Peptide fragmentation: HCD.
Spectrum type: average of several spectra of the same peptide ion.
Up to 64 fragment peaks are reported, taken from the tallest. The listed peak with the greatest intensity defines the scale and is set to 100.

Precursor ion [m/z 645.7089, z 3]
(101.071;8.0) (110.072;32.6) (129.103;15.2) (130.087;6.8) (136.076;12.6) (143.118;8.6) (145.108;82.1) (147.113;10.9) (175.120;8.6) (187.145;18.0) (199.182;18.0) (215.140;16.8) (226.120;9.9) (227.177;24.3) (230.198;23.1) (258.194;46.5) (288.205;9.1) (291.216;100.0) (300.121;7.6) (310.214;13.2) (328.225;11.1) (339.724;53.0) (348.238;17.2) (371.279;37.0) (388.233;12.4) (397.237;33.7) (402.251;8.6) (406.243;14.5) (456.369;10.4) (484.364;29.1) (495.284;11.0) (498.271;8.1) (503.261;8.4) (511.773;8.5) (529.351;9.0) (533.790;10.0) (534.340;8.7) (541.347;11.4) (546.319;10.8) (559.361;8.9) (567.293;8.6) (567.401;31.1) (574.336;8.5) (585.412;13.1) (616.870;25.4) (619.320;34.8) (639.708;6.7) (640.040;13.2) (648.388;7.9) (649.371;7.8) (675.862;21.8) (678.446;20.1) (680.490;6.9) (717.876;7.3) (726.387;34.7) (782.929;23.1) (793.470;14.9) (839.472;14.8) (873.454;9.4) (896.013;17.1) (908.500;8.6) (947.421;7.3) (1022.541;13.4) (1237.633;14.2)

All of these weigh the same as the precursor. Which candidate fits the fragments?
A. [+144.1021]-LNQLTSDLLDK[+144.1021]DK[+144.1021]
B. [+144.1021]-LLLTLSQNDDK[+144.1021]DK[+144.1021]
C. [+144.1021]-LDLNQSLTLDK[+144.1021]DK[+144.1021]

Candidate B, [+144.1021]-LLLTLSQNDDK[+144.1021]DK[+144.1021]. Per candidate, the matched b and y ions number 8 for A, 19 for B and 8 for C.

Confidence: 0.99
Identified fragments:
ion	m/z
y1+	291.216
y2+	406.243
y3+	678.446
y3++	339.724
y4+	793.470
y4++	397.237
y5+	908.500
y6+	1022.541
y6++	511.773
y8+	1237.633
y8++	619.320
y9++	675.862
y10++	726.387
y11++	782.929
y12++	839.472
b1+	258.194
b2+	371.279
b3+	484.364
b4+	585.412
y2-H2O+	388.233
y6-NH3++	503.261
y7-NH3++	567.293
y10-NH3++	717.876
b4-H2O+	567.401
b5-H2O+	680.490
a1+	230.198
a3+	456.369
p-H2O+++	639.708
p-NH3+++	640.040
int(LT-CO)	187.145
int(LL-CO)	199.182
int(LT)	215.140
int(LL)	227.177
int(LLT-H2O)	310.214
int(LLT)	328.225
imm. Q	101.071
whole tag	145.108